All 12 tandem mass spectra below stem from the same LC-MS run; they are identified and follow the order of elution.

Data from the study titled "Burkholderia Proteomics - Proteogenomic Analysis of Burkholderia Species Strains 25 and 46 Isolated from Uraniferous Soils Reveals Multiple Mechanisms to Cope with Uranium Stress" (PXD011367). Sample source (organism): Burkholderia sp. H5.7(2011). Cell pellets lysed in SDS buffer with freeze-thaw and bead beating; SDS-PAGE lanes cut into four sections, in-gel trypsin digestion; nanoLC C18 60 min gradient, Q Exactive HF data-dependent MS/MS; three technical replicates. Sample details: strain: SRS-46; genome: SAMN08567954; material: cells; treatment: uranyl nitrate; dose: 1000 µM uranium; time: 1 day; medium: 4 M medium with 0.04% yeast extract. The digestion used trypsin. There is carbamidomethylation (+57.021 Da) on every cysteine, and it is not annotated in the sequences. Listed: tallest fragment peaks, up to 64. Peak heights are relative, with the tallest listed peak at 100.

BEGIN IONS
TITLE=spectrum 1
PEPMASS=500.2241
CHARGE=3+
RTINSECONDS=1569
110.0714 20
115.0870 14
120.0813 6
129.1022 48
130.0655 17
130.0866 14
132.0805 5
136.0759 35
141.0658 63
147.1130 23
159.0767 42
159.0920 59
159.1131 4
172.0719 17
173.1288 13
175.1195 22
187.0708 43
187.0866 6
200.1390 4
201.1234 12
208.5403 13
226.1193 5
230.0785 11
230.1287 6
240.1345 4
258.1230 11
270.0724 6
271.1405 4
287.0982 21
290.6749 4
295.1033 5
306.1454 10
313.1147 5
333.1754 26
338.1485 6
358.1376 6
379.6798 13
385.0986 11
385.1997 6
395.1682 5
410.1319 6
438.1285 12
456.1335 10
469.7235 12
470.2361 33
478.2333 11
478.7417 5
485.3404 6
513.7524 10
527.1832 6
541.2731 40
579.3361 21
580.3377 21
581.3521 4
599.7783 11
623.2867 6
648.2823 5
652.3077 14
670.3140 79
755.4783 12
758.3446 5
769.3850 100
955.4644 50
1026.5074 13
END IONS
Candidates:
  ADNGDAWVEAHGEK [almost certain, 99%]
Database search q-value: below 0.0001
Observed mass: 1497.650 Da
Peaks accounted for:
  110.0714 H immonium
  129.1022 y1-H2O
  130.0655 y2-NH3^2+
  130.0866 y1-NH3
  147.1130 y1
  159.0767 a2
  159.0920 W immonium
  172.0719 int(NG)
  187.0708 b2
  230.0785 int(DN)
  230.1287 int(AW-CO)
  258.1230 int(AW)
  271.1405 y5^2+
  287.0982 int(DNG)
  333.1754 y3
  338.1485 int(EAH)
  358.1376 b4
  385.1997 y7^2+
  395.1682 int(EAHG)
  456.1335 b5-NH3
  469.7235 y8-NH3^2+
  470.2361 y4
  478.2333 y8^2+
  513.7524 y9^2+
  527.1832 b6-NH3
  541.2731 y5
  599.7783 y11^2+
  648.2823 y12-NH3^2+
  652.3077 y6-H2O
  670.3140 y6
  769.3850 y7
  955.4644 y8
  1026.5074 y9

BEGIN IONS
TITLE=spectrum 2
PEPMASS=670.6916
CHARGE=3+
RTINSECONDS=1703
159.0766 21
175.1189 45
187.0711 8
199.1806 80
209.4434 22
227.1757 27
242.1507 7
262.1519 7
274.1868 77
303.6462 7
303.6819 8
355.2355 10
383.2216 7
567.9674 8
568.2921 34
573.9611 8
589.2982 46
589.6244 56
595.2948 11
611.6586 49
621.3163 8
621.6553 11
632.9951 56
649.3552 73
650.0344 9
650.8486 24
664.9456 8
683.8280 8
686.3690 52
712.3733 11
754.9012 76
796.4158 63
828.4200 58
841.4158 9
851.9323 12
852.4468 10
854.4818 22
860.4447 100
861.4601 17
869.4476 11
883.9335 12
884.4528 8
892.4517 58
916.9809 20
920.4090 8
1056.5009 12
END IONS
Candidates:
  ILQM[Oxidation]HANQREEIKEVR [almost certain, 99%]
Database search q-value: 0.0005
Observed mass: 2009.053 Da
Peaks accounted for:
  175.1189 y1
  199.1806 a2
  227.1757 b2
  242.1507 int(LQ)
  274.1868 y2
  355.2355 b3
  621.3163 b5-H2O
  632.9951 y15^3+
  649.3552 precursor-CH4SO^3+
  650.8486 y10^2+
  683.8280 b11^2+
  686.3690 y11^2+
  754.9012 y12^2+
  796.4158 y13-CH4SO^2+
  828.4200 y13^2+
  860.4447 y14-CH4SO^2+
  883.9335 y14-NH3^2+
  892.4517 y14^2+

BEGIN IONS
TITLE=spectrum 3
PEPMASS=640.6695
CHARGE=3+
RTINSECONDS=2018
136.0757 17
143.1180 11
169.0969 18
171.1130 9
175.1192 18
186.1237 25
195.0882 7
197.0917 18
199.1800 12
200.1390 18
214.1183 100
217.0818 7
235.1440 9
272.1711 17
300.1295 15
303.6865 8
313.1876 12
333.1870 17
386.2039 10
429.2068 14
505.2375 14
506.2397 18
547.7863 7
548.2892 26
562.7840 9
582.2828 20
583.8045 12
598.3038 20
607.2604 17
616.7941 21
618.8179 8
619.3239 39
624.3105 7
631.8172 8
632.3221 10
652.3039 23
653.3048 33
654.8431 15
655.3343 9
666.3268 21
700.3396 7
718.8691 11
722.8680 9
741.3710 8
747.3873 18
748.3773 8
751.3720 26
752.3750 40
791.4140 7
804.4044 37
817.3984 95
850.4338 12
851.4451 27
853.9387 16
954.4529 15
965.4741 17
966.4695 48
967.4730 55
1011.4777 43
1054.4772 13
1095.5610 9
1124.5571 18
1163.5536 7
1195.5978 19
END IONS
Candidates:
  VNVNGGAIAIGHPIGASGCR [almost certain, 99%]
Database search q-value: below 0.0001
Observed mass: 1918.987 Da
Peaks accounted for:
  143.1180 int(IG-CO)
  171.1130 int(IG)
  175.1192 y1
  186.1237 a2
  195.0882 int(GH)
  197.0917 b2-NH3
  214.1183 b2
  300.1295 int(NGGA)
  313.1876 b3
  506.2397 y10^2+
  562.7840 y11^2+
  598.3038 y12^2+
  607.2604 y6
  654.8431 y13^2+
  718.8691 y15^2+
  747.3873 y16^2+
  804.4044 y17^2+
  817.3984 y8
  853.9387 y18^2+
  954.4529 y9
  1011.4777 y10
  1124.5571 y11
  1195.5978 y12

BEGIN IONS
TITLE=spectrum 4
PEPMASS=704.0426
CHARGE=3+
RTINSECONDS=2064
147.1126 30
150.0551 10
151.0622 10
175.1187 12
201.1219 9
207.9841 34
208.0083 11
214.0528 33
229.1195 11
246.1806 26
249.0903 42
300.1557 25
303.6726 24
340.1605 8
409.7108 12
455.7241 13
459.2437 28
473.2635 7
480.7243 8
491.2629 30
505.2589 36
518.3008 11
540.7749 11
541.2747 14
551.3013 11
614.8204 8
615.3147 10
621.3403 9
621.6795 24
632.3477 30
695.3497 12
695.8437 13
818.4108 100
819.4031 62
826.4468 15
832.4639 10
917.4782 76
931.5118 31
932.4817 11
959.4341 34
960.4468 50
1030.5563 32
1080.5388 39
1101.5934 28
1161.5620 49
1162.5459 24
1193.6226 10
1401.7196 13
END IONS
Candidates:
  TM[Oxidation]PLHISNVALVDANGKASR [almost certain, 99%]
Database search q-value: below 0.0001
Observed mass: 2109.106 Da
Peaks accounted for:
  175.1187 y1
  201.1219 int(IS)
  249.0903 b2
  409.7108 y8^2+
  455.7241 b8^2+
  459.2437 y9^2+
  505.2589 b9^2+
  518.3008 y5
  540.7749 b10^2+
  541.2747 b10^2+ iso1
  551.3013 y11^2+
  615.3147 y6-NH3
  621.3403 y18^3+
  632.3477 y6
  695.3497 b13-H2O^2+
  695.8437 b13-NH3^2+
  818.4108 y8
  826.4468 y16^2+
  917.4782 y9
  931.5118 y18^2+
  1030.5563 y10
  1080.5388 b10
  1101.5934 y11
  1193.6226 b11
  1401.7196 y14

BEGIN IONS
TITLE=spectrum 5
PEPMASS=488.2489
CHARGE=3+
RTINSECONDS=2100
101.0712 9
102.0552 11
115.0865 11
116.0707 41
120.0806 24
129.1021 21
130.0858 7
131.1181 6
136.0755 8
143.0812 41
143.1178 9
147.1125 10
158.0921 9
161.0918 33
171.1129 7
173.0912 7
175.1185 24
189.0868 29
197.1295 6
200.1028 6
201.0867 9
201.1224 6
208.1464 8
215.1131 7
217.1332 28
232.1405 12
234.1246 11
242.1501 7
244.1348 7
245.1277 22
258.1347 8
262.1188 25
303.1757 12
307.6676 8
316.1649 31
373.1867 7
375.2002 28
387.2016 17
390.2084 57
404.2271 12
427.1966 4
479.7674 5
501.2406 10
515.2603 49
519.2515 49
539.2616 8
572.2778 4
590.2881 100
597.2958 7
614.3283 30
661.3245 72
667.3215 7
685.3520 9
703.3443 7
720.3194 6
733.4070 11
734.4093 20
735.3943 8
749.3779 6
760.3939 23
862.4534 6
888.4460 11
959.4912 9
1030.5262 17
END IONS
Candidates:
  STPFAAQVAAESAGR [almost certain, 99%]
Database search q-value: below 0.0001
Observed mass: 1461.725 Da
Peaks accounted for:
  101.0712 Q immonium
  102.0552 E immonium
  115.0865 int(AA-CO)
  120.0806 F immonium
  143.0812 int(AA)
  143.1178 int(VA-CO)
  158.0921 y1-NH3
  161.0918 a2
  171.1129 int(VA)
  173.0912 int(AE-CO)
  175.1185 y1
  189.0868 b2
  200.1028 int(AQ)
  201.0867 int(AE)
  215.1131 y2-NH3
  217.1332 int(PF-CO)
  232.1405 y2
  242.1501 int(VAA)
  245.1277 int(PF)
  303.1757 y3
  316.1649 int(PFA)
  373.1867 y4-NH3
  387.2016 int(PFAA)
  390.2084 y4
  501.2406 y5-H2O
  515.2603 int(PFAAQ)
  519.2515 y5
  572.2778 y6-H2O
  590.2881 y6
  614.3283 int(PFAAQV)
  661.3245 y7
  703.3443 b7
  760.3939 y8
  888.4460 y9
  959.4912 y10
  1030.5262 y11

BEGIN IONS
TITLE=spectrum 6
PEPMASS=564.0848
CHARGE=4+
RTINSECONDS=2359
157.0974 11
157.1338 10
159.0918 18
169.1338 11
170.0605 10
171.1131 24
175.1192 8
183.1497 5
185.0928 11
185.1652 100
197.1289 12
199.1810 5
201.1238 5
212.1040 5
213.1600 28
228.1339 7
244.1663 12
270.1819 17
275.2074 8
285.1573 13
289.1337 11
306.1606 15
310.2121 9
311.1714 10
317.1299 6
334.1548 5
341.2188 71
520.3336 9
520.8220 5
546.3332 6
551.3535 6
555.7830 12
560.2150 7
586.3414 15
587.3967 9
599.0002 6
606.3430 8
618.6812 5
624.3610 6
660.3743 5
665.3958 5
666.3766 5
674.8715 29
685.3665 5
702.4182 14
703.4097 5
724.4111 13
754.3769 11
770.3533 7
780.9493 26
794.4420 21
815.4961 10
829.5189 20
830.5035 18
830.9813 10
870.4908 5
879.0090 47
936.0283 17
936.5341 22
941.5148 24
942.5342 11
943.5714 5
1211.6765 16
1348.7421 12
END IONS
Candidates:
  LVGINPVIVHGGGPQIDQALKK [almost certain, 99%]
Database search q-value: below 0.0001
Observed mass: 2252.310 Da
Peaks accounted for:
  157.0974 int(VG)
  169.1338 int(PV-CO)
  171.1131 int(GI)
  185.1652 a2
  197.1289 int(PV)
  212.1040 int(NP)
  213.1600 b2
  228.1339 int(IN)
  270.1819 b3
  275.2074 y2
  285.1573 int(GIN)
  310.2121 int(PVI)
  311.1714 int(NPV)
  586.3414 y17^3+
  587.3967 y5
  606.3430 y12^2+
  624.3610 y18^3+
  674.8715 y13^2+
  702.4182 y6
  724.4111 y14^2+
  780.9493 y15^2+
  815.4961 y7
  870.4908 y17-NH3^2+
  879.0090 y17^2+
  936.0283 y18^2+
  936.5341 y18^2+ iso1
  943.5714 y8
  1211.6765 y12
  1348.7421 y13

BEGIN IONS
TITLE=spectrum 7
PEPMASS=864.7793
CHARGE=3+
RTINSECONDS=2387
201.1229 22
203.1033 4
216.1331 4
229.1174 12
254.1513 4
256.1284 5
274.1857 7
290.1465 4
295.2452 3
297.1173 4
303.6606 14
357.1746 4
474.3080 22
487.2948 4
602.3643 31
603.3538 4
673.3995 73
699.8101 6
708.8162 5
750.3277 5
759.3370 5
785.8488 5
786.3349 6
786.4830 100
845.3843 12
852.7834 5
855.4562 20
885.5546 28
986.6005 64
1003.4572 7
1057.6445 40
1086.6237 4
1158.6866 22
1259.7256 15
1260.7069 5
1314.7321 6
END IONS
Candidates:
  EVASKTSDNAGDGTTTATVLAQSIVR [highly likely, 90%]
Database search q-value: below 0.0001
Observed mass: 2591.316 Da
Peaks accounted for:
  201.1229 a2
  203.1033 int(TT)
  216.1331 int(SK)
  229.1174 b2
  274.1857 y2
  474.3080 y4
  602.3643 y5
  673.3995 y6
  708.8162 b15-H2O^2+
  759.3370 b16-H2O^2+
  786.4830 y7
  845.3843 b18-H2O^2+
  885.5546 y8
  986.6005 y9
  1003.4572 b10
  1057.6445 y10
  1158.6866 y11
  1259.7256 y12

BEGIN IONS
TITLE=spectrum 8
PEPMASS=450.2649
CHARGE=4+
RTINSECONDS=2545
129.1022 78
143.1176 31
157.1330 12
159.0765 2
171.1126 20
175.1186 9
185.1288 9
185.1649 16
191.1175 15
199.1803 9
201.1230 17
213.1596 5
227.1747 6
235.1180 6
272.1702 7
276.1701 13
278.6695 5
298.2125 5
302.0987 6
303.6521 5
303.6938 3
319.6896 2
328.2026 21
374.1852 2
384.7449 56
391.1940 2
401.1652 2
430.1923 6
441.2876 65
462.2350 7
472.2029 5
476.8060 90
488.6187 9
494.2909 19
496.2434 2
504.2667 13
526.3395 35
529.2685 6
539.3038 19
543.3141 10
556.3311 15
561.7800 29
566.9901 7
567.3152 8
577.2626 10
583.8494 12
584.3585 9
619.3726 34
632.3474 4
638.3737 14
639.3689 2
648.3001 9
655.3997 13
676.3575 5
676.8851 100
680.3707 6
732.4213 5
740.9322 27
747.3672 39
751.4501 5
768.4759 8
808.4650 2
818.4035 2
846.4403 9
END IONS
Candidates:
  VAFKDADVALLVGARPR [almost certain, 99%]
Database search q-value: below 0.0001
Observed mass: 1797.030 Da
Peaks accounted for:
  143.1176 a2
  157.1330 int(AL-CO)
  171.1126 b2
  175.1186 y1
  185.1288 int(AL)
  185.1649 int(LV-CO)
  199.1803 int(LL-CO)
  213.1596 int(LV)
  227.1747 int(LL)
  272.1702 y2
  276.1701 int(FK)
  278.6695 y5^2+
  298.2125 int(ALL)
  302.0987 int(DAD)
  319.6896 y6-NH3^2+
  328.2026 y6^2+
  374.1852 b7^2+
  384.7449 y7^2+
  391.1940 int(FKD)
  401.1652 int(DADV)
  430.1923 int(KDAD)
  441.2876 y8^2+
  462.2350 int(AFKD)
  476.8060 y9^2+
  494.2909 y14^3+
  526.3395 y10^2+
  539.3038 y5-NH3
  543.3141 y15^3+
  556.3311 y5
  566.9901 y16^3+
  583.8494 y11^2+
  619.3726 y12^2+
  638.3737 y6-NH3
  655.3997 y6
  676.8851 y13^2+
  732.4213 y14-NH3^2+
  740.9322 y14^2+
  747.3672 b7
  751.4501 y7-NH3
  768.4759 y7
  846.4403 b8

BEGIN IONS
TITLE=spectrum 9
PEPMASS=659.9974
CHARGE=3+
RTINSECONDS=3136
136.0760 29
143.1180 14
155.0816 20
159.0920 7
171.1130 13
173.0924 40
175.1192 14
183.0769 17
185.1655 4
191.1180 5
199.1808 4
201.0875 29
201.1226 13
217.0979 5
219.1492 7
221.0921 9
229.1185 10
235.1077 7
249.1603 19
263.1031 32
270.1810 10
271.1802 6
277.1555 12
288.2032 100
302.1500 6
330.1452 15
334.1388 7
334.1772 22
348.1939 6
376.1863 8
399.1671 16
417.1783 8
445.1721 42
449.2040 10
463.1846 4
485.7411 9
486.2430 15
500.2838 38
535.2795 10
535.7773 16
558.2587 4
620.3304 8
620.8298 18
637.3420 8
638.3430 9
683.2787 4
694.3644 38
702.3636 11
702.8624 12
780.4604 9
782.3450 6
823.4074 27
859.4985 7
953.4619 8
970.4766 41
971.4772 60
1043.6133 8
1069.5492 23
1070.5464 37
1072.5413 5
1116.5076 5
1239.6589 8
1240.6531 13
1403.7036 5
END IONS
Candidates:
  EAFDLYGIVFEGHPDLR [almost certain, 99%]
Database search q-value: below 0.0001
Observed mass: 1976.970 Da
Peaks accounted for:
  136.0760 Y immonium
  143.1180 int(GI-CO)
  171.1130 int(GI)
  173.0924 a2
  175.1192 y1
  183.0769 b2-H2O
  201.0875 b2
  201.1226 int(DL-CO)
  221.0921 int(YG)
  229.1185 int(DL)
  235.1077 int(FD-CO)
  249.1603 int(LY-CO)
  263.1031 int(FD)
  270.1810 int(GIV)
  271.1802 y2-NH3
  277.1555 int(LY)
  288.2032 y2
  330.1452 b3-H2O
  334.1388 int(AFD)
  334.1772 int(LYG)
  376.1863 int(FDL)
  445.1721 b4-H2O
  449.2040 int(DLYG)
  463.1846 b4
  485.7411 y8^2+
  500.2838 y4
  535.2795 y9^2+
  558.2587 b5-H2O
  620.3304 y11^2+
  637.3420 y5
  694.3644 y6
  823.4074 y7
  970.4766 y8
  1069.5492 y9
  1239.6589 y11

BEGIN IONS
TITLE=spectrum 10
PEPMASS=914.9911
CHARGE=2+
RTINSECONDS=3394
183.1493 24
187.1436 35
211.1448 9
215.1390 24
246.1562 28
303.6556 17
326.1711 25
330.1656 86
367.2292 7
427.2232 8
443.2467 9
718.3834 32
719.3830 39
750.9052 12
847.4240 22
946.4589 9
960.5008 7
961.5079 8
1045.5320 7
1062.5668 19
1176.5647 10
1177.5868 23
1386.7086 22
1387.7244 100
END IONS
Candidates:
  TLDLPLDTLEPFLDAR [highly likely, 90%]
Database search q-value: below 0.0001
Observed mass: 1827.968 Da
Peaks accounted for:
  183.1493 int(LP-CO)
  187.1436 a2
  211.1448 int(LP)
  215.1390 b2
  246.1562 y2
  326.1711 int(DLP)
  330.1656 b3
  443.2467 b4
  718.3834 y6
  847.4240 y7
  960.5008 y8
  961.5079 y8 iso1
  1176.5647 y10
  1386.7086 y12

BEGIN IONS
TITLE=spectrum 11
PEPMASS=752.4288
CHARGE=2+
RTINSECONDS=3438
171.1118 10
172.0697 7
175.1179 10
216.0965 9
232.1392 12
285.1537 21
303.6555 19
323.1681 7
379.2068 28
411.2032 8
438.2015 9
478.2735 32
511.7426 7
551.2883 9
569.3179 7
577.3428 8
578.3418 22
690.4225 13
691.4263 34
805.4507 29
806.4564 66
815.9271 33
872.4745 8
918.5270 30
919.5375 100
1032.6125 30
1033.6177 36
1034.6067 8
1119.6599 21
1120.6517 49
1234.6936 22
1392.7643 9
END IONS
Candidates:
  LGTNSLLDLVVFGR [almost certain, 99%]
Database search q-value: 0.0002
Observed mass: 1502.843 Da
Peaks accounted for:
  171.1118 b2
  175.1179 y1
  232.1392 y2
  379.2068 y3
  478.2735 y4
  577.3428 y5
  690.4225 y6
  805.4507 y7
  918.5270 y8

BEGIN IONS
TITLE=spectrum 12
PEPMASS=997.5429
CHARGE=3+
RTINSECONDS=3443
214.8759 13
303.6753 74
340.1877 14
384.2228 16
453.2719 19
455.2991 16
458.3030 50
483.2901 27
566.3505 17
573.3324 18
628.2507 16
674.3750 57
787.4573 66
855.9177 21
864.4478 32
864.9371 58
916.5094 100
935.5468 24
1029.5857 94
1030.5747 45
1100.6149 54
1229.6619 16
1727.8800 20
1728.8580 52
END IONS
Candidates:
  LGVNVPELLISQPDTGEQALEITDALVR [highly likely, 90%]
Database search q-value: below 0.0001
Observed mass: 2989.607 Da
Peaks accounted for:
  384.2228 b4
  458.3030 y4
  483.2901 b5
  566.3505 int(PELLI)
  573.3324 y5
  628.2507 int(PDTGEQ)
  674.3750 y6
  787.4573 y7
  855.9177 y16-NH3^2+
  864.4478 y16^2+
  916.5094 y8
  935.5468 b9
  1029.5857 y9
  1100.6149 y10
  1727.8800 y16